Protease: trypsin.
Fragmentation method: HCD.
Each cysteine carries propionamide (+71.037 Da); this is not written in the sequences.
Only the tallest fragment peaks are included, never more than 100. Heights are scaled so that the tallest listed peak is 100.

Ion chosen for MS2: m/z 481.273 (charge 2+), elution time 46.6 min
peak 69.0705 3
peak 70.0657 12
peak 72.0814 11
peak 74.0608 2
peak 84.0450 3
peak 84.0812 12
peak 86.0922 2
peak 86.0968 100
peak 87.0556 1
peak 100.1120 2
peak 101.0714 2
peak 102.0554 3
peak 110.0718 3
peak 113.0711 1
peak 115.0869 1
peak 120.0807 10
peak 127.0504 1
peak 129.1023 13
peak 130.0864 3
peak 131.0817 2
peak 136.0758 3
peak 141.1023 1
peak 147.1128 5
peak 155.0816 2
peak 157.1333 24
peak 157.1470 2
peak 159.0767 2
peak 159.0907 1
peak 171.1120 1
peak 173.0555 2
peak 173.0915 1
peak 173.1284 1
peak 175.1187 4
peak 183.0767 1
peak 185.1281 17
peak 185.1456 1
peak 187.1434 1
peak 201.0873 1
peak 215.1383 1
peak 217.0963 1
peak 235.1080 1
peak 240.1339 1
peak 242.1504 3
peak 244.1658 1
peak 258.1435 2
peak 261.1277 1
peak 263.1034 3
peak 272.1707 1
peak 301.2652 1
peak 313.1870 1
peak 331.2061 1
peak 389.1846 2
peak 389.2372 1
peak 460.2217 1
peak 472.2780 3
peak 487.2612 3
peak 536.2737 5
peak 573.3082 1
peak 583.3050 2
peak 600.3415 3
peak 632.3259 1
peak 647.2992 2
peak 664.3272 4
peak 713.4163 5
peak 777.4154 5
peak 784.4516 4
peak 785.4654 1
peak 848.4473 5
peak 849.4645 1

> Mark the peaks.
m/z 147.11: y1
m/z 389.24: y3
m/z 536.27: y4
m/z 664.33: y5
m/z 777.42: y6
m/z 848.45: y7
m/z 185.13: b2
m/z 573.31: b5
m/z 129.10: y1-18
m/z 130.09: y1-17
m/z 258.14: y2-18
m/z 472.28: y4-64
m/z 647.30: y5-17
m/z 713.42: y6-64
m/z 784.45: y7-64
m/z 157.13: a2
m/z 242.15: internal LQ
m/z 261.13: internal M[+15.9949]I
m/z 313.19: internal ALQ
m/z 389.18: internal LQM[+15.9949]
m/z 460.22: internal ALQM[+15.9949]
m/z 84.05: immonium E-18
m/z 84.08: immonium K-17
m/z 86.10: immonium L/I
m/z 101.07: immonium Q
m/z 102.06: immonium E

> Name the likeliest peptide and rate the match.
IALQM[+15.9949]IEK (99%)

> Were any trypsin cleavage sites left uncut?
None were missed.

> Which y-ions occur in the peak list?
y1, y3, y4, y5, y6 and y7.

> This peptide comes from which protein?
Tryptophan synthase beta chain-like PALP domain-containing protein (PANT1444_LOCUS11588, A0A7S0EPT2, Phaeocystis antarctica), residues 102 to 109.